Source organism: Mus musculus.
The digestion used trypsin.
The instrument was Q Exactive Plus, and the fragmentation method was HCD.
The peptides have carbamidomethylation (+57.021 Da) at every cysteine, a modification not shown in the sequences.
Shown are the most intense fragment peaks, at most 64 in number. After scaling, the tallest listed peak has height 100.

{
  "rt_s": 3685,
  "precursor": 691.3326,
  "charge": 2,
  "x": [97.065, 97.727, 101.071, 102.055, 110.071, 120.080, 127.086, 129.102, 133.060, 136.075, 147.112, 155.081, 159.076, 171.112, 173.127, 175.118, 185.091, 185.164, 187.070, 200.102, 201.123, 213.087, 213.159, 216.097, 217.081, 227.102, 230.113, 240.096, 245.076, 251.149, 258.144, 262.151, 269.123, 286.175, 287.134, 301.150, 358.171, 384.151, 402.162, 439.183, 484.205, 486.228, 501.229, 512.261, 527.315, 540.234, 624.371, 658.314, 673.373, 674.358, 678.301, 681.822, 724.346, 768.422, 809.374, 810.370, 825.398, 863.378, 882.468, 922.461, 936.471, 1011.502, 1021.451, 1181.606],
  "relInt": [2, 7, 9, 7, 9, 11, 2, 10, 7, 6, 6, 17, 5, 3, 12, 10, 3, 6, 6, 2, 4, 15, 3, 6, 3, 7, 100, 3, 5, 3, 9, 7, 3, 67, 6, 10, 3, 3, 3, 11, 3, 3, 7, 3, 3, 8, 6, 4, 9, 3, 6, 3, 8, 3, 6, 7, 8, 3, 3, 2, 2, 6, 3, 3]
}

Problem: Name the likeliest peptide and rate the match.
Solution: ASQAQATPDPEPGL (99%)

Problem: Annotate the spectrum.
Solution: 101.071 (Imm-Q), 102.055 (Imm-E), 159.076 (b2+), 171.112 (y2-H2O+), 269.123 (b3-H2O+), 286.175 (y3+), 287.134 (b3+), 301.150 (internal QAT), 358.171 (b4+), 439.183 (internal PDPE), 486.228 (b5+), 540.234 (b6-NH3+), 658.314 (b7+), 724.346 (y7+), 825.398 (y8+)

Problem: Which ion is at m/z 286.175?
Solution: Peak m/z 286.175 -> y3+: the last 3 residues (PGL), charge 1+.

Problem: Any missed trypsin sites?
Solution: There are none.

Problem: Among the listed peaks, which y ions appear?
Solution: y3, y7 and y8.

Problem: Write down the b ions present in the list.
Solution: b2, b3, b4, b5 and b7.